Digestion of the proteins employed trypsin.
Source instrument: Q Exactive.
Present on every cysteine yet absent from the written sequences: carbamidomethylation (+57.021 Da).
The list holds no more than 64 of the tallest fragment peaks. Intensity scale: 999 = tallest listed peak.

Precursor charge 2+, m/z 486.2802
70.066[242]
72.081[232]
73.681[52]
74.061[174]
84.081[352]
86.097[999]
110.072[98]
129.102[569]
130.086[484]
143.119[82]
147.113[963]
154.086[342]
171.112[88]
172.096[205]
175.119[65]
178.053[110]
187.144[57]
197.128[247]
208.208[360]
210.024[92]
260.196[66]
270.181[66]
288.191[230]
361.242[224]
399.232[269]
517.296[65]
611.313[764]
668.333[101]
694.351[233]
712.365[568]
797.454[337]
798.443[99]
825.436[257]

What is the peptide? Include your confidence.
RLEPDTLK (0.98)

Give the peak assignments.
70.066: imm. P
74.061: imm. T
84.081: imm. K-NH3
86.097: imm. L/I
129.102: y1-H2O
130.086: y1-NH3
147.113: y1
260.196: y2
361.242: y3
399.232: b3
611.313: b5
694.351: b6-H2O
712.365: b6
797.454: y7-H2O
825.436: b7